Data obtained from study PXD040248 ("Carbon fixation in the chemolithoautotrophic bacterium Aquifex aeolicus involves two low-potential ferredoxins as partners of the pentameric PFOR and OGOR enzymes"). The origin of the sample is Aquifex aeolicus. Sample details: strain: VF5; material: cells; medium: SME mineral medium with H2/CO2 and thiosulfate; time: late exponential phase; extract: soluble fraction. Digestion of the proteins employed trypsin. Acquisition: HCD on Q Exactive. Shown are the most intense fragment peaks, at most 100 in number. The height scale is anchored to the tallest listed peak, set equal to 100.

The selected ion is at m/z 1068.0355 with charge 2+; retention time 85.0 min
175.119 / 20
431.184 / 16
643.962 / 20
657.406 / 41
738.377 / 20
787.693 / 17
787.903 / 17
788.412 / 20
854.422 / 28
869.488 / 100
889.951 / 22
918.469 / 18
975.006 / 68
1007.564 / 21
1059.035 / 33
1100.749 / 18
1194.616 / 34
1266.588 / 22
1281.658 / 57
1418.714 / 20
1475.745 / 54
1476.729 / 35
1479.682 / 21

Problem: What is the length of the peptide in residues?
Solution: 21 amino acid residues.

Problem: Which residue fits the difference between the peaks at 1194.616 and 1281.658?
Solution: The interval measures 87.042 and matches serine (S), residue mass 87.032.

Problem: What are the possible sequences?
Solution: ADIGGFVGHSSTHPDVVNAVR, 99%

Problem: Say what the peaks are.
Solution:
175.119	y(1)
657.406	y(6)
738.377	y(14)++
787.903	y(15)++
788.412	y(15)++ isotope
854.422	b(9)
869.488	y(8)
889.951	y(17)++
918.469	y(18)++
975.006	y(19)++
1059.035	prec-H2O++
1194.616	y(11)
1266.588	b(13)
1281.658	y(12)
1418.714	y(13)
1475.745	y(14)

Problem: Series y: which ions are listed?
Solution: y1, y6, y8, y11, y12, y13, y14, y15, y17, y18 and y19.